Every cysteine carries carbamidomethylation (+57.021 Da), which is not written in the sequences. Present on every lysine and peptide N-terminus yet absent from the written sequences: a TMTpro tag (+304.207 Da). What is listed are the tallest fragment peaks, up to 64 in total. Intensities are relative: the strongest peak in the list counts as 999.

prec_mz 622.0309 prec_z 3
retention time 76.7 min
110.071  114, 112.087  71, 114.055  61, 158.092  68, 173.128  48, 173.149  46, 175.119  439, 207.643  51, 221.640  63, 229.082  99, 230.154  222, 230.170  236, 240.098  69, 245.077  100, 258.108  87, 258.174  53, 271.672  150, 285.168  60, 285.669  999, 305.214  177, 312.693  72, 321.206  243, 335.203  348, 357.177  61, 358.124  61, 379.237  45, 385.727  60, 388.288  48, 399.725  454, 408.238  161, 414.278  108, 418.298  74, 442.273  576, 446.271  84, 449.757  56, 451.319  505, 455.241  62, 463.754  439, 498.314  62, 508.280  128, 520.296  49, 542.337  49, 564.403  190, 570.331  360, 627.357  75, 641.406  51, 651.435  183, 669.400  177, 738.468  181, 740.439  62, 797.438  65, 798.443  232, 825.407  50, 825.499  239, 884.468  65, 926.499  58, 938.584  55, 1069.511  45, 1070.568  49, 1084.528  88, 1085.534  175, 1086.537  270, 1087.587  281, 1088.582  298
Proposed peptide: HQVEQLSSSLK
Certainty: 99%
PTMs: only the fixed ones | Elemental formula: C69[13C]14H140N18[15N]4O25 | Mass error: -0.1 ppm | Share of listed intensity explained: 58% | Bond coverage: 10 of 10 | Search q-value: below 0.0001 | From protein: Nuclear mitotic apparatus protein 1 (NUMA1, Q14980) | Residues: 551-561 | Neutral mass: 1863.071 Da
Fragment matches:
110.071  114 imm(H), 112.087  71 ?, 114.055  61 ?, 158.092  68 ?, 173.128  48 ?, 173.149  46 ?, 175.119  439 ?, 207.643  51 ?, 221.640  63 b1++, 229.082  99 ?, 230.154  222 ?, 230.170  236 ?, 240.098  69 internal EQ-H2O, 245.077  100 ?, 258.108  87 internal EQ, 258.174  53 ?, 271.672  150 ?, 285.168  60 ?, 285.669  999 b2++, 305.214  177 intact tag, 312.693  72 ?, 321.206  243 ?, 335.203  348 b3++, 357.177  61 internal QVE, 358.124  61 ?, 379.237  45 ?, 385.727  60 ?, 388.288  48 ?, 399.725  454 b4++, 408.238  161 ?, 414.278  108 a1+, 418.298  74 ?, 442.273  576 b1+, 446.271  84 ?, 449.757  56 ?, 451.319  505 y1+, 455.241  62 b5-NH3++, 463.754  439 b5++, 498.314  62 ?, 508.280  128 ?, 520.296  49 b6++, 542.337  49 a2+, 564.403  190 y2+, 570.331  360 b2+, 627.357  75 ?, 641.406  51 a3+, 651.435  183 y3+, 669.400  177 b3+, 738.468  181 y4+, 740.439  62 ?, 797.438  65 ?, 798.443  232 b4+, 825.407  50 ?, 825.499  239 y5+, 884.468  65 ?, 926.499  58 b5+, 938.584  55 y6+, 1069.511  45 ?, 1070.568  49 ?, 1084.528  88 ?, 1085.534  175 ?, 1086.537  270 ?, 1087.587  281 ?, 1088.582  298 ?
Probable co-eluting peptide: LYSESLAR (2+, m/z 621.85): 175.119 y1+ | 446.271 y4+ | 797.438 b4+ | 825.407 y7+ | 884.468 b5+

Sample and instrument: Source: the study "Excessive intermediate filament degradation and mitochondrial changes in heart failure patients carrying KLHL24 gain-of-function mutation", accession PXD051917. The sample originates from Homo sapiens. Enzyme: trypsin. Mass spectrometer Orbitrap Exploris 480, fragmentation HCD.